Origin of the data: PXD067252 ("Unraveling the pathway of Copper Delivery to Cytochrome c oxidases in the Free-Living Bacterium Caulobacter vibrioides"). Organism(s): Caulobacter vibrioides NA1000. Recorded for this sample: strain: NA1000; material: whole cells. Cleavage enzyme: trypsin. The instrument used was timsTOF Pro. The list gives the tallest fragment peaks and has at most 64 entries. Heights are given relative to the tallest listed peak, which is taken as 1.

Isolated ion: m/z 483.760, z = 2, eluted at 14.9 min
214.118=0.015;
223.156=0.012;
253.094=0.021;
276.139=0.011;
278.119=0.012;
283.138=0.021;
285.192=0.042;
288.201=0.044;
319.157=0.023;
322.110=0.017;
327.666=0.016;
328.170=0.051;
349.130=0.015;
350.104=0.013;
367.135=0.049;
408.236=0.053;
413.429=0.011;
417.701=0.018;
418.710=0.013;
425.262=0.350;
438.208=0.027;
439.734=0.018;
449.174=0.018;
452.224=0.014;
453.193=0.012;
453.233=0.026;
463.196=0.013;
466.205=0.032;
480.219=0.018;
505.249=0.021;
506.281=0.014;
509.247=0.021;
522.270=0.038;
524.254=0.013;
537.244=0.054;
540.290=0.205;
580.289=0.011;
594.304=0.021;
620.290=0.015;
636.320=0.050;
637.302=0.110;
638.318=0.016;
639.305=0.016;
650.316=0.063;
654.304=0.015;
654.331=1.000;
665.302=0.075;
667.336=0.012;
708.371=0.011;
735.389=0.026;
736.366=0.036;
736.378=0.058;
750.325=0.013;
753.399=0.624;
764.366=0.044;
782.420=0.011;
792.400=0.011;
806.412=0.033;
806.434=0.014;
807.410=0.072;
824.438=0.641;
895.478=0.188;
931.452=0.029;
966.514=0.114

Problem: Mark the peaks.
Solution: y2 at 288.201; y3 at 425.262; y4 at 540.290; y5 at 654.331; y5^2 at 327.666; y6 at 753.399; y7 at 824.438; y8 at 895.478; b3 at 214.118; b8 at 792.400; y3-NH3 at 408.236; y5-H2O at 636.320; y5-NH3 at 637.302; y5-NH3^2 at 319.157; y6-H2O at 735.389; y6-NH3 at 736.378; y7-H2O at 806.434; y7-NH3 at 807.410; prec at 966.514; DH internal at 253.094; NDH internal at 367.135; VNDH internal at 466.205; NDHL internal at 480.219

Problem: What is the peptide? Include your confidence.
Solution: AAAVNDHLR
Est. probability: 0.99

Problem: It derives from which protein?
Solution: Sensor protein FixL (fixL, A0A0H3C7U2), residues 118 to 126.

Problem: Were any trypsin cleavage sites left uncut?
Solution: None.

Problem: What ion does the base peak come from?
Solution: At m/z 654.331 the ion is y5, which denotes the last 5 residues (NDHLR), charge 1+.